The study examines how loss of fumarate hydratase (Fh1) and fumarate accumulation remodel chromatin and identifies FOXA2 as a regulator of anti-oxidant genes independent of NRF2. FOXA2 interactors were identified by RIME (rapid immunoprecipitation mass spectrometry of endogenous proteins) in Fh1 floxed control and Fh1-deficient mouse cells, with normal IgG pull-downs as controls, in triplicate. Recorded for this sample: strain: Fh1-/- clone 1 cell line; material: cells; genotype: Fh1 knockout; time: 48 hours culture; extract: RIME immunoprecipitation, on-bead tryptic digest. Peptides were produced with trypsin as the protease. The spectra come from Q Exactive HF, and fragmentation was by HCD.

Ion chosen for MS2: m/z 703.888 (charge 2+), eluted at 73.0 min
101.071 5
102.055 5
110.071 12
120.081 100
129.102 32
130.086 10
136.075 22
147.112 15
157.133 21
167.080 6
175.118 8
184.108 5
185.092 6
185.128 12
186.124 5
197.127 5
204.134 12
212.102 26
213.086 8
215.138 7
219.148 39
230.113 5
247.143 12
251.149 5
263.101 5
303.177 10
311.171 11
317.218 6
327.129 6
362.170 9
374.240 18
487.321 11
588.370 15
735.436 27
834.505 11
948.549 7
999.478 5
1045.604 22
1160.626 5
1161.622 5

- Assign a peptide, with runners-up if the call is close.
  {"VFDPNVFTIGLGK": "very strong, 99%"}

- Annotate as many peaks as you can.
  147.112 is y1, 204.134 is y2, 317.218 is y3, 374.240 is y4, 487.321 is y5, 588.370 is y6, 735.436 is y7, 834.505 is y8, 948.549 is y9, 1045.604 is y10, 1160.626 is y11, 247.143 is b2, 362.170 is b3, 129.102 is y1-H2O, 130.086 is y1-NH3, 186.124 is y2-H2O, 219.148 is a2, 184.108 is int. PN-CO, 185.092 is int. DP-CO, 197.127 is int. TI-H2O, 212.102 is int. PN, 213.086 is int. DP, 215.138 is int. TI, 263.101 is int. FD, 311.171 is int. PNV, 327.129 is int. DPN, 120.081 is Imm-F, 1161.622 is y11 isotope

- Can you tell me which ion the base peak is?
  The annotation at m/z 120.081 is Imm-F, which stands for the immonium ion of phenylalanine.

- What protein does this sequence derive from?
  Crystallin beta-gamma domain containing 1 (Crybg1, A0A0G2JG52), residues 1097 to 1109.

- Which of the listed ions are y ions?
  y1, y2, y3, y4, y5, y6, y7, y8, y9, y10 and y11.

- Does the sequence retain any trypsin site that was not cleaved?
  The peptide contains none.